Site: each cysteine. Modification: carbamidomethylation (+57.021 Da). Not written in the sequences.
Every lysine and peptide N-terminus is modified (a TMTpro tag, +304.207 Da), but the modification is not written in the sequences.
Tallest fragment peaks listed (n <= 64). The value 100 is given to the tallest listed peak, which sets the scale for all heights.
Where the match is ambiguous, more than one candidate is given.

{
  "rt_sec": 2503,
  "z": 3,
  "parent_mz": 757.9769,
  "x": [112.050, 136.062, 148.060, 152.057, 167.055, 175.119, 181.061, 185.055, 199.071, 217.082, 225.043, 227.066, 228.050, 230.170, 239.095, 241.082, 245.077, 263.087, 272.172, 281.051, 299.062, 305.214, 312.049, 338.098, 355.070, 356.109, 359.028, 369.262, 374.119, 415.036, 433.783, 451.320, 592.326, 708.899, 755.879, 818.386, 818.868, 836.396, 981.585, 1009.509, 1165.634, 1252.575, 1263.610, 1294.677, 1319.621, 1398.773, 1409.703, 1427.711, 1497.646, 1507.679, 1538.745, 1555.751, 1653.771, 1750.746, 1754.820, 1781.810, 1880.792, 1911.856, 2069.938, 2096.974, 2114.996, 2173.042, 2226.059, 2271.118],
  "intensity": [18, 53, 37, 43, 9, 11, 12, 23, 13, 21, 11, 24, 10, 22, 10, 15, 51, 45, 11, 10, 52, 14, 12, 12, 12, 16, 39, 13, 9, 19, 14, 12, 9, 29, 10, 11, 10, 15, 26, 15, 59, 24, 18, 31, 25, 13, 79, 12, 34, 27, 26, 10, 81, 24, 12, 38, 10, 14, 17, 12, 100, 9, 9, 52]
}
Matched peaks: 148.06 [y1 +E] | 263.09 [y2 +D] | 369.26 [b1^2+ +K] | 433.78 [b2^2+ +E] | 981.59 [b3 +D] | 1263.61 [b5 +S[Phospho]D] | 1507.68 [b7 +ED] | 818.87 [b8^2+ +E] | 1880.79 [b10 +DE] | 245.08 [y2-18] | 374.12 [y3-18] | 1165.63 [b5-98] | 1294.68 [b6-98] | 1409.70 [b7-98] | 1538.75 [b8-98] | 1653.77 [b9-98] | 1911.86 [b11-98] | 305.21 [intact tag]
Interpretation: KEDS[Phospho]DEDEDEEDE
Reliability: 99%
Modifications: phosphorylation on S4
Chemical formula: C75[13C]14H137N16[15N]4O46P
Calculated mass: 2270.9085 Da
Mass error: +0.2 ppm
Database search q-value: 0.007
Source protein: Nucleolin (Ncl, P09405)
Residues: 142-154

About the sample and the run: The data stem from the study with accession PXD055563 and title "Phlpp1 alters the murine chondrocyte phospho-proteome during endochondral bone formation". Origin (species): Mus musculus. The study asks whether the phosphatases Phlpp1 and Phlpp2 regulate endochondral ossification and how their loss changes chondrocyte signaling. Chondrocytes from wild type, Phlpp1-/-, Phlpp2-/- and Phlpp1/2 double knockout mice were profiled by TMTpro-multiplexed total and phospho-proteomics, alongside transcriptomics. Experimental condition: material: chondrocytes; extract: phosphopeptide enriched (Fe-NTA); fraction: 06. Digestion protease: trypsin. The instrument was Orbitrap Fusion Lumos.